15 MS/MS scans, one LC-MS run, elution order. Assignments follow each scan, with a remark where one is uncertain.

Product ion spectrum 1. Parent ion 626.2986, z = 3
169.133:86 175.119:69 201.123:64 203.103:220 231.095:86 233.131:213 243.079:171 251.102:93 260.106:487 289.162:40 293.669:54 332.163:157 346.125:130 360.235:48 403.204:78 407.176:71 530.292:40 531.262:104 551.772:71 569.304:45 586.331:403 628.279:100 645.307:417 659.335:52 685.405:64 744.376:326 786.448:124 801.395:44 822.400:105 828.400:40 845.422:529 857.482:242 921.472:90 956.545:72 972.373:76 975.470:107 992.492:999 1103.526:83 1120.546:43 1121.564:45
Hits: {"TEDLC(+57.02)GN(+0.98)EVATVPEKGR picked at isotope +1": 0.80, "TEDLC(+57.02)GNEVATVPEKGR picked at isotope +2": 0.10}
The extra dalton could be deamidation or an isotope peak.
Observed mass: 1875.874 Da (M+1 peak)
Labelled peaks for the first candidate: y1 175.119 | a2 203.103 | b2 231.095 | y5^2 293.669 | b3 346.125 | y3 360.235 | y5-NH3 569.304 | y5 586.331 | y6 685.405 | y7 786.448 | y8 857.482 | y9 956.545

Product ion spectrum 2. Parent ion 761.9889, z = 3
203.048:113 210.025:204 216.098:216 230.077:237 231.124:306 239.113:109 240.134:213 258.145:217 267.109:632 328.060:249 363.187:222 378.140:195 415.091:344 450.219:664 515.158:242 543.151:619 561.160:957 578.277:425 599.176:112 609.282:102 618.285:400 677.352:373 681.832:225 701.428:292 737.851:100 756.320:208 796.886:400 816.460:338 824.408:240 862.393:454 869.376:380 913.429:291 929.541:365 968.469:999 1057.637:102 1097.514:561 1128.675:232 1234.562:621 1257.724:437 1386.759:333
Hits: {"C(+39.99)SDNTMTEKHEGSFVQSSEK": 0.70}
Observed mass: 2282.945 Da
Labelled peaks: a2 203.048 | int. NT 216.098 | int. DN 230.077 | int. HE-CO 239.113 | y2-H2O 258.145 | int. HE 267.109 | b3-H2O 328.060 | y3 363.187 | y4 450.219 | b5-H2O 543.151 | b5 561.160 | y5 578.277 | y11-NH3^2 609.282 | y6 677.352 | y12^2 681.832 | y13-NH3^2 737.851 | precursor-NH3^3 756.320 | y14^2 796.886 | y7 824.408 | y15^2 862.393 | y9 968.469 | y10 1097.514 | y11 1234.562

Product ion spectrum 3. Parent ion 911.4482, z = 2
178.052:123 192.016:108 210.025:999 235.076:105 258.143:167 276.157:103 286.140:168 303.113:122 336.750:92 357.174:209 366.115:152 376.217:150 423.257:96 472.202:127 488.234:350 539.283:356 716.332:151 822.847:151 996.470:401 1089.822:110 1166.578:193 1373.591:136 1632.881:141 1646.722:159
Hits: {"K(+27.99)EADAIAVDGGEVYTAGK": 0.30, "(+27.99)-KEADAIAVDGGEVYTAGK": 0.10}
The peaks do not settle the modification site.
Observed mass: 1820.882 Da
Labelled peaks for the first candidate: a2 258.143 | b2 286.140 | b3 357.174 | y4 376.217 | b4 472.202 | y5 539.283 | y10 996.470 | y12 1166.578

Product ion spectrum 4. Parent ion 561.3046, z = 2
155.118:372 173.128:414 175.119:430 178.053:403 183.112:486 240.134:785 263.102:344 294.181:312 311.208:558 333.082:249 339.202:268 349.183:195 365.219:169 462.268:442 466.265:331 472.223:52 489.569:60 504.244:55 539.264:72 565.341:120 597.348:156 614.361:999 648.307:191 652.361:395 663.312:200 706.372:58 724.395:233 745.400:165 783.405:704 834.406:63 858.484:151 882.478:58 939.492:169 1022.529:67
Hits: {"(+26.02)-VGGVMSVTAFK": 0.85}
Modified residues: an acetaldehyde adduct on the N-terminus | Calculated monoisotopic mass: 1120.5951 Da | Precursor error: -0.4 ppm | Explained intensity: 48% | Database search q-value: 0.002 | Observed mass: 1120.595 Da
Labelled peaks: a2 155.118 | b2 183.112 | b3 240.134 | y2 294.181 | a4 311.208 | b4 339.202 | y3 365.219 | y4 466.265 | b6-H2O 539.264 | y6 652.361 | y7 783.405 | y8 882.478 | y9 939.492

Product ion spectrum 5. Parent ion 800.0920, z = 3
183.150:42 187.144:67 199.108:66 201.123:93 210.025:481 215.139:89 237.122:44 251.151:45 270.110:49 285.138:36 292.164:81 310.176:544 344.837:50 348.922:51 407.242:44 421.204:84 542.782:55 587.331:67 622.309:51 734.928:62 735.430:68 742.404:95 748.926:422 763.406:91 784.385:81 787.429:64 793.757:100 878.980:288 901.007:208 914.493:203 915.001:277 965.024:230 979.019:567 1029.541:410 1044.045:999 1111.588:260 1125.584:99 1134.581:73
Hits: {"LTERLEELRTLAAPYAEEYK picked at isotope +3": 0.90}
Modified residues: none | Elemental formula: C107H171N27O35 | Calculated monoisotopic mass: 2394.2431 Da | Explained intensity: 41% | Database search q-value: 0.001 | Observed mass: 2397.254 Da (M+3 peak)
Labelled peaks: a2 187.144 | b2 215.139 | y2-H2O 292.164 | y2 310.176 | y3-H2O 421.204 | b6 742.404 | b13^2 748.926 | b15^2 878.980 | b16^2 914.493 | b16^2 13C 915.001 | b17^2 979.019

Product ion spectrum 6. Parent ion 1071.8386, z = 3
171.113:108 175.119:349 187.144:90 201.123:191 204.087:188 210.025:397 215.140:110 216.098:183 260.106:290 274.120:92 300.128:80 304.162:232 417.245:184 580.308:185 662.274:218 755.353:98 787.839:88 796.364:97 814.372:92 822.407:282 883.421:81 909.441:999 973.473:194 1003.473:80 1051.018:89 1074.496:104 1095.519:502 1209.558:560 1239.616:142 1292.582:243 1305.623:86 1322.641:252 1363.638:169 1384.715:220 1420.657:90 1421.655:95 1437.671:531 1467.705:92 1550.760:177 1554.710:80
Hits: {"ASQSSQLDRFGDANNAIDLNWSNQYLER picked at isotope +1": 0.95}
Modified residues: none | Elemental formula: C136H206N42O49 | Calculated monoisotopic mass: 3211.4919 Da | Explained intensity: 68% | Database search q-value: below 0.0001 | Observed mass: 3212.494 Da (M+1 peak)
Labelled peaks: y1 175.119 | int. SQ 216.098 | int. WS 274.120 | int. ANN 300.128 | y2 304.162 | y3 417.245 | y4 580.308 | b15-NH3^2 787.839 | b15^2 796.364 | y6 822.407 | y7 909.441 | b9 973.473 | y8 1095.519 | y9 1209.558 | b12 1292.582 | y10-NH3 1305.623 | y10 1322.641 | b13 1363.638 | y11-NH3 1420.657 | y11-NH3 13C 1421.655 | y11 1437.671 | y12 1550.760

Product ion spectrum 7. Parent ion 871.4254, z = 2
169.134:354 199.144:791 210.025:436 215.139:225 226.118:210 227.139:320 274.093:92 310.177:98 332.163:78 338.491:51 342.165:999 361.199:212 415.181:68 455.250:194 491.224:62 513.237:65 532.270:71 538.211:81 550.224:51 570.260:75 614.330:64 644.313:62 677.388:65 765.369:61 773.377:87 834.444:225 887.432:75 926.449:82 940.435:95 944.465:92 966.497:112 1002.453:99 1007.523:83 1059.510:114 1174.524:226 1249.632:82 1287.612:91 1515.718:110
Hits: {"(+26.02)-SIDLLDDTEFKEYK": 0.75}
Observed mass: 1740.836 Da
Labelled peaks: a2 199.144 | b2 227.139 | y2 310.177 | b3 342.165 | b4 455.250 | y10^2 644.313 | y7 944.465 | y8 1059.510 | y9 1174.524 | y10 1287.612 | y12 1515.718

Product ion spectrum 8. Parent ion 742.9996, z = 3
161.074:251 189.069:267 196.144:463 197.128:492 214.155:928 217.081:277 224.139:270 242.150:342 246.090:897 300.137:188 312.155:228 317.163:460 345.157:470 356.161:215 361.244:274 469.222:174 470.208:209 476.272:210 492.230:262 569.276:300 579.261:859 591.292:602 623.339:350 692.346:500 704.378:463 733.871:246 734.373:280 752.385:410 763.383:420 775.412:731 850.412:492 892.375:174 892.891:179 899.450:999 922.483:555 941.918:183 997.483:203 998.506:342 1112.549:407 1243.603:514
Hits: {"GMGVVSAFGDTADFSAISEDTK and a sodium ion in place of a proton (+21.982 Da), position not fixed by the fragments": 0.40}
Observed mass: 2225.977 Da
Labelled peaks: a2 161.074 | b2 189.069 | b3 246.090 | a4 317.163 | b4 345.157 | y4 492.230 | y5 579.261 | y6 692.346 | y7 763.383 | y8 850.412 | y18^2 941.918 | y9 997.483

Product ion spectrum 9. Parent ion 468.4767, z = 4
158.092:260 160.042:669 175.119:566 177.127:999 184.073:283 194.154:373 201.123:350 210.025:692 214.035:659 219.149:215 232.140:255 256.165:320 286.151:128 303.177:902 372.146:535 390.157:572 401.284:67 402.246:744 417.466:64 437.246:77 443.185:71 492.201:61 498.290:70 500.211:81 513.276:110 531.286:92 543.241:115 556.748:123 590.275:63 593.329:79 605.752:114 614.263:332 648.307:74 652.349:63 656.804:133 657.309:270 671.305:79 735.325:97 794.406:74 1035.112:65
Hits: {"DLKDFDLDINLEVAGR, carrying a calcium ion in place of two protons (+37.947 Da) at an undetermined site": 0.40}
Observed mass: 1869.878 Da
Labelled peaks: y1-NH3 158.092 | y1 175.119 | y2 232.140 | y3-NH3 286.151 | y3 303.177 | y4 402.246 | b7^2 443.185 | y5-H2O 513.276 | y5 531.286 | b10-NH3^2 605.752 | b10^2 614.263 | b12^2 735.325 | y14-NH3^2 794.406

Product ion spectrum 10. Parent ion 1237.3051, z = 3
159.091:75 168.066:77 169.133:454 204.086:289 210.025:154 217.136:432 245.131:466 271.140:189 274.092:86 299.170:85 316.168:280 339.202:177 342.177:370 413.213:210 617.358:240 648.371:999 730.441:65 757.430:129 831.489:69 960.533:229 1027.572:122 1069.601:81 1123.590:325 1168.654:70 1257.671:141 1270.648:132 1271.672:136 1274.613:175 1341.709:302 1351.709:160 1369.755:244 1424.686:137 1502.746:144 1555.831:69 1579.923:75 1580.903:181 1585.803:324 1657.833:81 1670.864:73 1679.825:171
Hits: {"LTGGRPQVAFSAALWDTGDAAGNTGPFTTSIPLQYK picked at isotope +1": 0.55}
Observed mass: 3708.893 Da (M+1 peak)
Labelled peaks: immonium W 159.091 | int. QVA 299.170 | int. PLQ 339.202 | y5 648.371 | b10 1027.572 | y12 1351.709 | b14 1369.755 | b15 1555.831 | b16 1670.864

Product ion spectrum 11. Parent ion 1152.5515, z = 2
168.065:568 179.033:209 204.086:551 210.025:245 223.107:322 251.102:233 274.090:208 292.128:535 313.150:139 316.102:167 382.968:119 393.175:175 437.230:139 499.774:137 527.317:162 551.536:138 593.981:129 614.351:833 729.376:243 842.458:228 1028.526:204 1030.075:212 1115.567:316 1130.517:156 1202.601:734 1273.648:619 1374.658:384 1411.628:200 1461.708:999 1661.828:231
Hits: {"SYYQTSISTASSWLDSID(-18.01)GLK": 0.85}
Modified residues: dehydration on D18 | Elemental formula: C103H154N24O36 | Calculated monoisotopic mass: 2303.0958 Da | Precursor error: -3.2 ppm | Explained intensity: 61% | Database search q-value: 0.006 | Observed mass: 2303.088 Da
Labelled peaks: a2 223.107 | b2 251.102 | int. YQ 292.128 | int. YQT 393.175 | y5 527.317 | y6 614.351 | y7 729.376 | y8 842.458 | y9 1028.526 | y10 1115.567 | y11 1202.601 | y12 1273.648 | y14 1461.708 | y16 1661.828

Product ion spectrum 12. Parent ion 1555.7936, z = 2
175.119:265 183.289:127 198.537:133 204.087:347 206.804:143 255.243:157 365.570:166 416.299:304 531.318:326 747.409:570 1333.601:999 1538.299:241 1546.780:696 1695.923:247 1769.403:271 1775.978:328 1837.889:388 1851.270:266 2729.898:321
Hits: {"NSERDATMSILDIGLLTGFIVDTDDLKR picked at isotope +2": 0.60}
Observed mass: 3109.573 Da (M+2 peak)
Labelled peaks: y1 175.119 | y3 416.299 | y4 531.318 | y6 747.409 | b12 1333.601 | y16 1775.978

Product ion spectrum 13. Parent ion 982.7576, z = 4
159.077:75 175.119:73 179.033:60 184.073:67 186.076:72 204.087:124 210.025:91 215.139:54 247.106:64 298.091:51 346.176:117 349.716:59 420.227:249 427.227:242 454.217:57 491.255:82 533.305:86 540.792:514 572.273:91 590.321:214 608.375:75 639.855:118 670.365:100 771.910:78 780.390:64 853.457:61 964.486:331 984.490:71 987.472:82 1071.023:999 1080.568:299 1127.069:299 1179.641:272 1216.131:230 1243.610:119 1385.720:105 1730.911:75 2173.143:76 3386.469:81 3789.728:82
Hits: {"MPELTPLAQVVVYTMLPDGEAVADSRDFPIHLC(+57.02)LK picked at isotope +2": 0.90}
Modified residues: carbamidomethylation on C33 | Elemental formula: C176H281N43O52S3 | Calculated monoisotopic mass: 3924.9828 Da | Explained intensity: 34% | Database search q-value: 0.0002 | Observed mass: 3927.001 Da (M+2 peak)
Labelled peaks: int. TML 346.176 | y3 420.227 | y4 533.305 | b5 572.273 | int. PLAQVV 608.375 | y5 670.365 | b8 853.457 | y17^2 964.486 | b10 1080.568 | y20^2 1127.069 | b11 1179.641 | y11 1385.720

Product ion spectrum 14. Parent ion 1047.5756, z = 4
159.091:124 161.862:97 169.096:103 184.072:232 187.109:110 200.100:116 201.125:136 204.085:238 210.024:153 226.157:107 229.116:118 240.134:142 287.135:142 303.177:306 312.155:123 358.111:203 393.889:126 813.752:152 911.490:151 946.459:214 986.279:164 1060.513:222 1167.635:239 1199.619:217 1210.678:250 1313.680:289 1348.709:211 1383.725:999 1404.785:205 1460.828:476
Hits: {"VSAQTVETTSYVLLTGLIKAKHNYALPIINWLTQDQR picked at isotope +2": 0.55, "VSAQTVETTSYVLLTGLIKAKHN(+0.98)YALPIINWLTQDQR picked at isotope +1": 0.05}
The extra dalton could be deamidation or an isotope peak.
Observed mass: 4186.273 Da (M+2 peak)
Labelled peaks for the first candidate: immonium W 159.091 | b2-H2O 169.096 | b2 187.109 | b3-H2O 240.134 | int. SAQ 287.135 | y2 303.177 | y7 946.459 | y8 1060.513 | y11 1383.725

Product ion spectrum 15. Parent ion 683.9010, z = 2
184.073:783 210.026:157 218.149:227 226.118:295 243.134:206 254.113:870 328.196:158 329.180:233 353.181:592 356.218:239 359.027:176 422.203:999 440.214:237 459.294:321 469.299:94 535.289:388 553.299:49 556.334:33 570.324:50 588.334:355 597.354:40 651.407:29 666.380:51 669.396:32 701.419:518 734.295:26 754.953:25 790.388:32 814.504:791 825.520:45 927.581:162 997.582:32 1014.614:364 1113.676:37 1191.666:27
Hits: {"GD(-18.01)VVSILLELQAK": 0.85}
Modified residues: dehydration on D2 | Elemental formula: C62H107N15O19 | Calculated monoisotopic mass: 1365.7868 Da | Precursor error: +0.5 ppm | Explained intensity: 84% | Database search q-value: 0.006 | Observed mass: 1365.787 Da
Labelled peaks: y2 218.149 | a3 226.118 | int. LE 243.134 | b3 254.113 | y3-H2O 328.196 | y3-NH3 329.180 | b4 353.181 | int. LLE 356.218 | b5-H2O 422.203 | b5 440.214 | y4 459.294 | int. ILLE 469.299 | b6-H2O 535.289 | b6 553.299 | y5-H2O 570.324 | y5 588.334 | b7 666.380 | y6 701.419 | y7 814.504 | y8 927.581 | y9-NH3 997.582 | y9 1014.614 | y10 1113.676

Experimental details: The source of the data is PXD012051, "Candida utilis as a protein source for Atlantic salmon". Biological source: Salmo salar. Experimental condition: material: blood plasma. Digestion enzyme: trypsin. Measured on Q Exactive.